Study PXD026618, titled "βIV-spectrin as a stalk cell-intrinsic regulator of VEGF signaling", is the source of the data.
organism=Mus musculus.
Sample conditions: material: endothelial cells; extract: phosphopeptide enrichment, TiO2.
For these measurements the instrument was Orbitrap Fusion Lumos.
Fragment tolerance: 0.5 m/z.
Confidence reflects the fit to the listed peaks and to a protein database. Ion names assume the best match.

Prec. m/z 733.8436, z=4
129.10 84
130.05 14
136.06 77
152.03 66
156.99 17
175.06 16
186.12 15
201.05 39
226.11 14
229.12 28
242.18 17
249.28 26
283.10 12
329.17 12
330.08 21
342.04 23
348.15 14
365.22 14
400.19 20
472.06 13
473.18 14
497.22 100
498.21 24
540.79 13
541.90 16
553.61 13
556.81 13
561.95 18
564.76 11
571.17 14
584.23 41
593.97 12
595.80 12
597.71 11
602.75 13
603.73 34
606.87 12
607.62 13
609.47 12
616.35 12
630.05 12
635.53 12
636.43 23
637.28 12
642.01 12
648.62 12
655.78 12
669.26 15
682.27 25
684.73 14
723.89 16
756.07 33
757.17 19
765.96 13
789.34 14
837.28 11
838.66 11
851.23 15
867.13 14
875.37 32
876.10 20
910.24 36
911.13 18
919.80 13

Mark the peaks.
ion	m/z
y4	497.22
y2++	152.03
y16+++	584.23
a2	201.05
y16++	875.37
b2	229.12
y4++	249.28
y6	682.27
y4 iso1	498.21
y3	400.19
y1	175.06
b12++	669.26

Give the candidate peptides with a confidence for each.
DILKPS(+79.97)PGKS(+79.97)PGTRPEDEADGKPPQR (0.95)

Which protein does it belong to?
Sodium- and chloride-dependent taurine transporter (Slc6a6, O35316), residues 16 to 41.

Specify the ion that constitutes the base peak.
m/z 497.22, ion y4, the last 4 residues (PPQR), charge 1+.

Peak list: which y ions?
y1, y2, y3, y4, y6 and y16.